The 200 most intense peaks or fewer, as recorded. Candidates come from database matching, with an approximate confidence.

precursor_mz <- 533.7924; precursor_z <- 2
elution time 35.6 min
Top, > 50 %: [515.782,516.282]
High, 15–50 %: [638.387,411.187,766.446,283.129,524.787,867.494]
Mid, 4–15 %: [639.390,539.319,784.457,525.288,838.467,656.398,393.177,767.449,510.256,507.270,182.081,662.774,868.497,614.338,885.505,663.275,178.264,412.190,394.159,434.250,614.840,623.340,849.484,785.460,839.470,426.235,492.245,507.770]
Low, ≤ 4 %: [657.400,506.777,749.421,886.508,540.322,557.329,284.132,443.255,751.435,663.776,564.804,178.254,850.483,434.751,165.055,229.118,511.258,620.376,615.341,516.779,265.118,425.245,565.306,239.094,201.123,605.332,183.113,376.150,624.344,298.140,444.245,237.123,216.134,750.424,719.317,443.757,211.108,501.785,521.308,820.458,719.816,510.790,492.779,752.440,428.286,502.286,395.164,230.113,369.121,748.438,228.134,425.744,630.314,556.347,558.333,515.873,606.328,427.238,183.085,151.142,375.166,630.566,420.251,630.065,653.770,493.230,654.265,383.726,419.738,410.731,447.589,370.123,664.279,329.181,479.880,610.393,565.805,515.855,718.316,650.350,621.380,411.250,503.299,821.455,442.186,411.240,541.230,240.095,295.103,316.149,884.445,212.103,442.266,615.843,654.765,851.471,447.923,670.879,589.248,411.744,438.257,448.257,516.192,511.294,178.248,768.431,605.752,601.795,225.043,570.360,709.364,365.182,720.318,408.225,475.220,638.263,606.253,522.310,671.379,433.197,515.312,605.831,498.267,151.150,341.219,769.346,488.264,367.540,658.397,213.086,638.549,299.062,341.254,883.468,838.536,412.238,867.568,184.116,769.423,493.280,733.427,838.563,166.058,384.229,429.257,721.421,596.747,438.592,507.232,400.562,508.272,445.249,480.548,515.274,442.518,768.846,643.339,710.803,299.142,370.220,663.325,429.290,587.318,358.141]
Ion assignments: [(182.08, "y1"), (183.09, "y1 isotope"), (201.12, "a2"), (211.11, "b2-H2O"), (212.10, "internal-QT-H2O"), (216.13, "internal-SK"), (228.13, "internal-VQ"), (229.12, "b2"), (230.11, "internal-QT"), (265.12, "y2-H2O"), (283.13, "y2"), (284.13, "y2 isotope"), (298.14, "b3-H2O"), (299.14, "b3-H2O isotope"), (316.15, "b3"), (329.18, "internal-VQT"), (341.22, "internal-IVQ"), (341.25, "internal-KIV"), (383.73, "b7-H2O++"), (384.23, "b7-H2O++ isotope"), (393.18, "y3-H2O"), (394.16, "y3-NH3"), (395.16, "y3-NH3 isotope"), (410.73, "y7-H2O++"), (411.19, "y3"), (419.74, "y7++"), (426.24, "b4-H2O"), (427.24, "b4-H2O isotope"), (428.29, "internal-VSKI"), (429.29, "internal-VSKI isotope"), (434.25, "b8-H2O++"), (434.75, "b8-H2O++ isotope"), (442.27, "internal-IVQT"), (443.26, "b8++"), (443.76, "b8++ isotope"), (444.25, "b4"), (445.25, "b4 isotope"), (492.25, "y4-H2O"), (493.23, "y4-NH3"), (510.26, "y4"), (511.26, "y4 isotope"), (524.79, "parent-H2O++"), (525.29, "parent-H2O++ isotope"), (539.32, "b5-H2O"), (540.32, "b5-H2O isotope"), (557.33, "b5"), (558.33, "b5 isotope"), (605.33, "y5-H2O"), (623.34, "y5"), (624.34, "y5 isotope"), (638.39, "b6-H2O"), (639.39, "b6-H2O isotope"), (656.40, "b6"), (657.40, "b6 isotope"), (733.43, "y6-H2O"), (751.44, "y6"), (752.44, "y6 isotope"), (766.45, "b7-H2O"), (767.45, "b7-H2O isotope"), (784.46, "b7"), (785.46, "b7 isotope"), (820.46, "y7-H2O"), (821.46, "y7-H2O isotope"), (838.47, "y7"), (839.47, "y7 isotope"), (867.49, "b8-H2O"), (868.50, "b8-H2O isotope"), (885.51, "b8"), (886.51, "b8 isotope")]
Leading candidate: EVSKIVQTY
Estimated probability: 0.99
Alternative assignments: -
Modified residues: none | Intensity explained: 57% | Bond coverage: 7 of 8 | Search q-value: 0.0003 | Source protein: Alpha-actinin-1 (ACTN1, P12814) | Position in protein: 574-582 | Species: Homo sapiens | Neutral mass: 1065.570 Da

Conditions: Taxonomy: Homo sapiens. Recorded for this sample: material: brain tumor tissue; clinical group: medulloblastoma; extract: HLA class I immunoprecipitation (W6/32). Digestion protocol: none (no protease). Precursors were fragmented using CID; instrument: Orbitrap Fusion Lumos.